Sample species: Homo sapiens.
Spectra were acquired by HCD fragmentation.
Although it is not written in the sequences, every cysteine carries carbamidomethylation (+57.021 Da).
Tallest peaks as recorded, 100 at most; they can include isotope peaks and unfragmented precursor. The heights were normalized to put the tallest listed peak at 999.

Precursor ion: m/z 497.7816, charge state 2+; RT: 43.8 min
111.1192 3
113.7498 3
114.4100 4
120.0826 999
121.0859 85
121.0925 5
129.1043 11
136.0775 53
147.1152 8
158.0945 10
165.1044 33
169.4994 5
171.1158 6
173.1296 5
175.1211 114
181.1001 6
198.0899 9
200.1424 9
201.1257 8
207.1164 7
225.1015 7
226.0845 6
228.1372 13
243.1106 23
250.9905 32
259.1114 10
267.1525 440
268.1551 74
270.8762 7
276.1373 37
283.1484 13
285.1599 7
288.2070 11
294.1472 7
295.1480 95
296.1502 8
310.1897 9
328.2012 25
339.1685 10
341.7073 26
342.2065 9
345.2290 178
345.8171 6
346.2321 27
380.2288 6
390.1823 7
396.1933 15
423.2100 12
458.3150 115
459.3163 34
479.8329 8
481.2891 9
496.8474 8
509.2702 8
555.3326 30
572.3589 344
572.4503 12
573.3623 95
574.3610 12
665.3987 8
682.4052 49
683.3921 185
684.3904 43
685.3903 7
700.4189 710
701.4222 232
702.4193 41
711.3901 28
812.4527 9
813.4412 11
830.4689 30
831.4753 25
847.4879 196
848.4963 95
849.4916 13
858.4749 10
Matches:
1) FFQNLGIR | 0.99
Precursor error: +9.1 ppm
Matched intensity: 90%
Bonds covered: 7 of 7
Measured neutral mass: 993.549 Da
Order not fixed by the main ion series: none
Peak identities:
175.1211: y1
288.2070: y2
345.2290: y3
458.3150: y4
572.3589: y5
700.4189: y6
847.4879: y7
295.1480: b2
423.2100: b3
158.0945: y1-NH3
328.2012: y3-NH3
555.3326: y5-NH3
683.3921: y6-NH3
830.4689: y7-NH3
267.1525: a2
171.1158: internal-LG
200.1424: internal-NL-CO
228.1372: internal-NL
243.1106: internal-QN
276.1373: internal-FQ
285.1599: internal-NLG
390.1823: internal-FQN
120.0826: Imm-F
121.0859: Imm-F isotope
268.1551: a2 isotope
296.1502: b2 isotope
346.2321: y3 isotope
459.3163: y4 isotope
573.3623: y5 isotope
574.3610: y5 2nd isotope
684.3904: y6-NH3 isotope
685.3903: y6-NH3 2nd isotope
701.4222: y6 isotope
702.4193: y6 2nd isotope
831.4753: y7-NH3 isotope
848.4963: y7 isotope